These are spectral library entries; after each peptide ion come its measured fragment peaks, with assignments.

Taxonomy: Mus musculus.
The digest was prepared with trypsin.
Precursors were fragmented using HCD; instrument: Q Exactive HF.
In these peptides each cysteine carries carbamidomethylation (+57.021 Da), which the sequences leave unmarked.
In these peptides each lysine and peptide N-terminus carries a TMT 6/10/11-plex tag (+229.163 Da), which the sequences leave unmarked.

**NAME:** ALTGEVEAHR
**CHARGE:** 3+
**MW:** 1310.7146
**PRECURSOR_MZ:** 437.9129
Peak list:
155.093   6
156.077   5
158.092   19 "y1-NH3"
159.077   6 "internal TG"
170.045   10
175.119   94 "y1"
181.109   6 "internal AH-CO"
183.113   14
187.072   13 "internal GE"
201.123   10
209.103   19 "internal AH"
213.375   19
230.170   38 "tag ion"
248.181   13
252.145   11
273.212   26 "a1"
295.151   21 "y2-NH3"
301.207   100 "b1"
301.423   6
312.178   19 "y2"
320.135   10 "internal EAH-H2O"
338.146   8 "internal EAH"
366.188   9 "y3-NH3"
383.215   51 "y3"
386.296   19 "a2"
414.291   61 "b2"
471.313   10
487.344   9 "a3"
494.247   17 "y4-H2O"
495.231   7 "y4-NH3"
497.329   14 "b3-H2O"
512.258   62 "y4"
515.339   38 "b3"
528.334   7
544.366   6 "a4"
554.350   11 "b4-H2O"
572.361   58 "b4"
611.326   23 "y5"
673.409   35 "a5"
701.404   49 "b5"
Confidence: 99%

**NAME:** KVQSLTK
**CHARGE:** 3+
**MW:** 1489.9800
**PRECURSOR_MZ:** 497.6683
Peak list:
173.150   8
175.119   9
186.153   8
188.160   10
230.170   100 "tag ion"
230.176   6
240.929   20
247.197   12
248.181   37
280.220   19
294.218   13 "b1^2"
301.427   12
329.754   16
376.276   30 "y1"
393.784   9
407.781   18 "b3^2"
430.301   5
432.313   6
433.310   8
437.300   7
451.297   18 "b4^2"
459.276   6
477.324   25 "y2"
479.246   38
493.843   9
587.428   11 "b1"
590.408   13 "y3"
658.429   5
666.936   12
667.436   15
668.438   19
677.440   20 "y4"
805.499   11 "y5"
901.589   6 "b4"
904.567   12 "y6"
1174.738   9
1176.734   11
1178.738   7
1180.761   6
1182.749   14
Confidence: 99%